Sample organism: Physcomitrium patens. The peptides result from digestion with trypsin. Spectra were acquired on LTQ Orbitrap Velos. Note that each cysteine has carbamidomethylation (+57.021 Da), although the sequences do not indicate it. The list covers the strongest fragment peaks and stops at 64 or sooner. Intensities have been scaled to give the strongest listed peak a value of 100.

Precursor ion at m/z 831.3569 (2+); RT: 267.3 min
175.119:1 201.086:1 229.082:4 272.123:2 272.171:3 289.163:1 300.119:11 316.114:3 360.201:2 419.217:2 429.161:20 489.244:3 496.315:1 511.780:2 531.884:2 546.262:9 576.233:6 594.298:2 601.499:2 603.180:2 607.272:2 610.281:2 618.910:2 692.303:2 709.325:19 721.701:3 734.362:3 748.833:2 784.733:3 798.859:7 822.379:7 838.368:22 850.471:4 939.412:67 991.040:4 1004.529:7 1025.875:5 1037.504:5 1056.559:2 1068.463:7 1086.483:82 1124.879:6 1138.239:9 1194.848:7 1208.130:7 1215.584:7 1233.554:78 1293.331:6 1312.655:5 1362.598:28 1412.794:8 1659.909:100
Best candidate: [+42.0106]-ADAEFFTEYGEANR
Reliability: 99%
Chemical formula: C73H100N18O27
Calculated monoisotopic mass: 1660.7005 Da
Precursor error: -0.8 ppm
Order taken from the database: A1-D2
Peaks accounted for: 175.119 -> y1, 201.086 -> a2, 229.082 -> b2, 272.123 -> a3, 289.163 -> y2, 300.119 -> b3, 316.114 -> DAE internal, 360.201 -> y3, 429.161 -> b4, 489.244 -> y4, 546.262 -> y5, 576.233 -> b5, 692.303 -> y6-17, 709.325 -> y6, 838.368 -> y7, 939.412 -> y8, 1086.483 -> y9, 1233.554 -> y10, 1362.598 -> y11